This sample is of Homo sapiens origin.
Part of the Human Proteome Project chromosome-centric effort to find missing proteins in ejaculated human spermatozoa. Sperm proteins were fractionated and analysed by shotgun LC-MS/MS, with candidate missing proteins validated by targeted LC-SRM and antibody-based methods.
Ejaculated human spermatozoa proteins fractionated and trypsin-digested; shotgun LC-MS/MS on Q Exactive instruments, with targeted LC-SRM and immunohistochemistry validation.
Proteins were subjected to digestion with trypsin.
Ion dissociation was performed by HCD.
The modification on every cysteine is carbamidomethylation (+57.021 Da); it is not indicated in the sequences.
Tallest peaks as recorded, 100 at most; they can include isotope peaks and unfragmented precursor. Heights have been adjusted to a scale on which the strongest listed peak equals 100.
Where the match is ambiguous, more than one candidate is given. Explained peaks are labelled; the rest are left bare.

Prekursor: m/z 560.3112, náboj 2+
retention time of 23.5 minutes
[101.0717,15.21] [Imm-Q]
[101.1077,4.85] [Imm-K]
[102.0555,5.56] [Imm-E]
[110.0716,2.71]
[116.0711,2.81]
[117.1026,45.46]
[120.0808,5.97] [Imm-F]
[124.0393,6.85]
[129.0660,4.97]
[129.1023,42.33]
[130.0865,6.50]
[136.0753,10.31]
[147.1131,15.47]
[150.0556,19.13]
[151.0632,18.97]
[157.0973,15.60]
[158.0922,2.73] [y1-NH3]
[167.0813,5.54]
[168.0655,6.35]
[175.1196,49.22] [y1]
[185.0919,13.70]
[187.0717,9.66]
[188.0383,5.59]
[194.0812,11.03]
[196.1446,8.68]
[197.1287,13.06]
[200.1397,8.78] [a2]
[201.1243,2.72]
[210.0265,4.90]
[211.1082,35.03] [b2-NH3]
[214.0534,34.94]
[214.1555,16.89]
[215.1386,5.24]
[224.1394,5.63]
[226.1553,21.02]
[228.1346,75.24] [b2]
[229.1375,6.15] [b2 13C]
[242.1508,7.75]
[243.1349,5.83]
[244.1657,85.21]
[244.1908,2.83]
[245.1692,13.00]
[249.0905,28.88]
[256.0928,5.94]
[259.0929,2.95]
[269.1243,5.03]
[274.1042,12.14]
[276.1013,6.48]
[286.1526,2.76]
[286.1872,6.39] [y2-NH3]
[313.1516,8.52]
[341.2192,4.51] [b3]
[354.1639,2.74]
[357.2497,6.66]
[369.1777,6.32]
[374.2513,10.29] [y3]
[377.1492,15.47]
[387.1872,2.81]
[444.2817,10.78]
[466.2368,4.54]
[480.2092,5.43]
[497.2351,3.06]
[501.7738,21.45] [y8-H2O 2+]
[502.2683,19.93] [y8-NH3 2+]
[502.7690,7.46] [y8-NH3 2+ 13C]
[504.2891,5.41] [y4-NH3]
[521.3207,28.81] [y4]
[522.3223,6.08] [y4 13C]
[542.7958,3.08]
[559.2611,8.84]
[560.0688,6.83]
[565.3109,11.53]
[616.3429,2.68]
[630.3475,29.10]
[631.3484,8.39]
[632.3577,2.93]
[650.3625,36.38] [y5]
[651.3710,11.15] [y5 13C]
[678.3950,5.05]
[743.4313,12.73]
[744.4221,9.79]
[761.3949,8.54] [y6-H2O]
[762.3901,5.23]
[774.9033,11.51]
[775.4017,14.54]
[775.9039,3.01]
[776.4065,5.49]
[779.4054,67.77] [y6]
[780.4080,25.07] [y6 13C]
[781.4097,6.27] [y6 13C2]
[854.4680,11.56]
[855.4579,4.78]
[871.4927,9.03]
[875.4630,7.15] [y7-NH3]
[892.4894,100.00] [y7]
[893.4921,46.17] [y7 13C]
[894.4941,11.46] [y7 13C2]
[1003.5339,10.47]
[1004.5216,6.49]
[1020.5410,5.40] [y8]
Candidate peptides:
1. VQIEEFAKR, probability 99%
Chemical formula: C50H82N14O15; Theoretical neutral mass: 1118.6084 Da; Precursor error: -0.5 ppm; From protein: Dynein axonemal heavy chain 10 (DNAH10, Q8IVF4); Protein positions: 1192-1200; Organism: Homo sapiens; Observed mass: 1118.608 Da